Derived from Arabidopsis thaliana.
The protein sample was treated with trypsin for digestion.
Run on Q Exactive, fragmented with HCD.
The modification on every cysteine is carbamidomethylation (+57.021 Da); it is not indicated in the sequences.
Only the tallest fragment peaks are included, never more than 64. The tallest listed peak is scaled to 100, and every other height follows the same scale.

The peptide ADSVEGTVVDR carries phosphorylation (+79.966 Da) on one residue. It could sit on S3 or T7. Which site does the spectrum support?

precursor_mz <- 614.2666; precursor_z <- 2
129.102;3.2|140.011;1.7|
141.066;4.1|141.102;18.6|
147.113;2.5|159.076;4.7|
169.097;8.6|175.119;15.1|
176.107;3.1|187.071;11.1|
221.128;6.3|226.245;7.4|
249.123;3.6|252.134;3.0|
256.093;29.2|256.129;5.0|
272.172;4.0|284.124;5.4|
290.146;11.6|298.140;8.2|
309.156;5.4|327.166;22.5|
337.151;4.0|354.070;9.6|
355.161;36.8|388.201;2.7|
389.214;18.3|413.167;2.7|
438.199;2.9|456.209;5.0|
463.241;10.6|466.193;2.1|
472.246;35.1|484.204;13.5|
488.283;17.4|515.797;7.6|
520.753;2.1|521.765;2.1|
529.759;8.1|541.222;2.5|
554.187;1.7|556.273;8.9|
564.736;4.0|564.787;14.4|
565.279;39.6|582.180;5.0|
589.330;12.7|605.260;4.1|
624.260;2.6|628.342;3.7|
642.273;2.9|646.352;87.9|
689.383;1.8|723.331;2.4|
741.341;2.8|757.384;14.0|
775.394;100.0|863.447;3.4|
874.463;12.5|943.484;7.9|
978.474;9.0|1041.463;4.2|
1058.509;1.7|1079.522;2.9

Site: S3. Peptide: ADS[Phospho]VEGTVVDR. The fragment evidence, y5 at 589.330, y6 at 646.352 and y7 at 775.394, agrees with S3 but not with T7.

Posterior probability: 99%
Marked peaks:
m/z 159.076: a2
m/z 175.119: y1
m/z 187.071: b2
m/z 256.093: b3-98
m/z 290.146: y2
m/z 354.070: b3
m/z 355.161: b4-98
m/z 388.201: y7^2+
m/z 389.214: y3
m/z 472.246: y9-98^2+
m/z 484.204: b5-98
m/z 488.283: y4
m/z 529.759: y10-98^2+
m/z 541.222: b6-98
m/z 554.187: a5
m/z 565.279: prec-98^2+
m/z 582.180: b5
m/z 589.330: y5
m/z 605.260: prec-18^2+
m/z 628.342: y6-18
m/z 642.273: b7-98
m/z 646.352: y6
m/z 741.341: b8-98
m/z 757.384: y7-18
m/z 775.394: y7
m/z 874.463: y8
m/z 943.484: y9-98
m/z 1041.463: y9
m/z 1058.509: y10-98